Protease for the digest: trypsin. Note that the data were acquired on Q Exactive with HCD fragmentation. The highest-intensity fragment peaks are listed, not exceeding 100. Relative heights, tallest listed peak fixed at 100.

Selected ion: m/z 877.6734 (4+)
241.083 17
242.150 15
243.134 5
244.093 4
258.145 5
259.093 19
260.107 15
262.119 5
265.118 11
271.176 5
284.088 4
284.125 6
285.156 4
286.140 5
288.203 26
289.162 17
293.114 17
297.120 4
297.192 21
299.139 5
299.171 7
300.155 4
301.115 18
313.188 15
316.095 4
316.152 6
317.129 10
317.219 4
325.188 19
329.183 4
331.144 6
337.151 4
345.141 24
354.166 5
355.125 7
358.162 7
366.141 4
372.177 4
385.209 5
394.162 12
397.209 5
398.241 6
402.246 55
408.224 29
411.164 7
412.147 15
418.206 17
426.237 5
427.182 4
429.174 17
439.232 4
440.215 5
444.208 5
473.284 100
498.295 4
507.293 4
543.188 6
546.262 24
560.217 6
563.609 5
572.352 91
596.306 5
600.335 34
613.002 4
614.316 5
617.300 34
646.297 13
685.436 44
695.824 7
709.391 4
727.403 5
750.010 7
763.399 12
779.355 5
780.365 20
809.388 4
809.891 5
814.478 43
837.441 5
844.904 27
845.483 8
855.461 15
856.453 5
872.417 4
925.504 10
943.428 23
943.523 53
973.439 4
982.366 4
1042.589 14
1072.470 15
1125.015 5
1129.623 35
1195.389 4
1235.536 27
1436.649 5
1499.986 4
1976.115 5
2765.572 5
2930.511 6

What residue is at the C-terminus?
That is arginine (R).

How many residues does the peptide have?
Peptide length = 31 residues.

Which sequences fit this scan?
TEYKQEGHGFNVINAMQANDMSVEEIVANIR, probability 98%

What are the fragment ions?
y2 at 288.203 | y3 at 402.246 | y4 at 473.284 | y5 at 572.352 | y6 at 685.436 | y7 at 814.478 | y8 at 943.523 | y9 at 1042.589 | y10 at 1129.623 | b3 at 394.162 | b6 at 779.355 | b8 at 973.439 | b11^2+ at 646.297 | b12^2+ at 695.824 | b14^2+ at 809.388 | b15^2+ at 844.904 | b15^3+ at 563.609 | b20^3+ at 750.010 | y2-17 at 271.176 | y8-18 at 925.504 | EE-18 internal at 241.083 | EI internal at 243.134 | EE internal at 259.093 | MQ internal at 260.107 | FN internal at 262.119 | EY-28 internal at 265.118 | VAN internal at 285.156 | EY internal at 293.114 | INA internal at 299.171 | AND internal at 301.115 | SVE internal at 316.152 | NAM internal at 317.129 | AMQ internal at 331.144 | EEI-18 internal at 354.166 | VEE internal at 358.162 | EEI internal at 372.177 | VINA internal at 398.241 | GFNV internal at 418.206 | QAND internal at 429.174 | b14^2+ 13C at 809.891

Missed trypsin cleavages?
No cut occurred after K4, so the count is 1.

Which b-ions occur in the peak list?
b3, b6, b8, b11, b12, b14, b15 and b20.

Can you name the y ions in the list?
y2, y3, y4, y5, y6, y7, y8, y9 and y10.